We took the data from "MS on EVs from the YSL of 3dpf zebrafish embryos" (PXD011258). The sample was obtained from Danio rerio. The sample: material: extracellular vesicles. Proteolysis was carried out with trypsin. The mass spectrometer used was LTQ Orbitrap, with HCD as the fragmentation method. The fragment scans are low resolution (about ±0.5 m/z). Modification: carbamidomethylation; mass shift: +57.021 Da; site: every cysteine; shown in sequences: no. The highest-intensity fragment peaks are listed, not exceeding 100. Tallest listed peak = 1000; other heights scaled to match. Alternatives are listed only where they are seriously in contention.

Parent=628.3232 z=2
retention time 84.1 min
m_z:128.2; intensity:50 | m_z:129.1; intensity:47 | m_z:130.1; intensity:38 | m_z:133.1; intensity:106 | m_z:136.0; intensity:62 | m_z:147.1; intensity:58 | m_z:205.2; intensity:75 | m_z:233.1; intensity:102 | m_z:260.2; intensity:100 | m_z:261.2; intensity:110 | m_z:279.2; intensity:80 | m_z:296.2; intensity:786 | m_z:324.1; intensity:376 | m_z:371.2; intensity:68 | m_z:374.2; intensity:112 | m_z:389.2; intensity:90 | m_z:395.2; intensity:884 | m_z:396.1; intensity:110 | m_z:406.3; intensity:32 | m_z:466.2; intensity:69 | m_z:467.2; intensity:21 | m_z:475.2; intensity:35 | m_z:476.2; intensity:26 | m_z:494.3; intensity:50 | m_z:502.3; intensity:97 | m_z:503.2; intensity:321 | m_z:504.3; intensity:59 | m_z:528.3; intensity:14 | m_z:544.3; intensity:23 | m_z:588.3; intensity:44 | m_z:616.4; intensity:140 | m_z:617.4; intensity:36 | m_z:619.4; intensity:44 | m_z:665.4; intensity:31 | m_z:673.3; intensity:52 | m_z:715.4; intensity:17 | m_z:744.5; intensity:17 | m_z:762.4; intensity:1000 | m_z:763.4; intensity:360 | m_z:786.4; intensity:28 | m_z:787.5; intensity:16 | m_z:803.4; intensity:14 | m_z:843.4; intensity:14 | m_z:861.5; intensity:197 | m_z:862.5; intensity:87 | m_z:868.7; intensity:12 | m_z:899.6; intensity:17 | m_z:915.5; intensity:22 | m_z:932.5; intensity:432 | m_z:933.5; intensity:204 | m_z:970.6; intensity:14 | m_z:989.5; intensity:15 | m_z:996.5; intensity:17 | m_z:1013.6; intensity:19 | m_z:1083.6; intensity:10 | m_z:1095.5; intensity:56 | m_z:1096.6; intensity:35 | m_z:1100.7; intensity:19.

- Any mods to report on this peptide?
  Nope.

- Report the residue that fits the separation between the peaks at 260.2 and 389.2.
  The step is 129.0; glutamate (E) has residue mass 129.0 and matches it.

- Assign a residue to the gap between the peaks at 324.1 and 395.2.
  Spacing 71.1 -> alanine (A), residue mass 71.0.

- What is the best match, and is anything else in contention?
  * CYAVPYIEIK, probability 0.99

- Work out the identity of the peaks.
  133.1,a1
136.0,immonium Y
147.1,y1
260.2,y2
296.2,a2
324.1,b2
371.2,y3-H2O
389.2,y3
395.2,b3
396.1,b3 13C
466.2,a4
494.3,b4
502.3,y4
619.4,prec-H2O++
665.4,y5
762.4,y6
763.4,y6 13C
861.5,y7
862.5,y7 13C
915.5,y8-NH3
932.5,y8
933.5,y8 13C
996.5,b8
1095.5,y9
1096.6,y9 13C

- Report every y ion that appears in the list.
  y1, y2, y3, y4, y5, y6, y7, y8 and y9.

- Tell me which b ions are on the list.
  b2, b3, b4 and b8.

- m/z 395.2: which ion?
  The m/z 395.2 peak is b3, meaning the first 3 residues (CYA), charge 1+.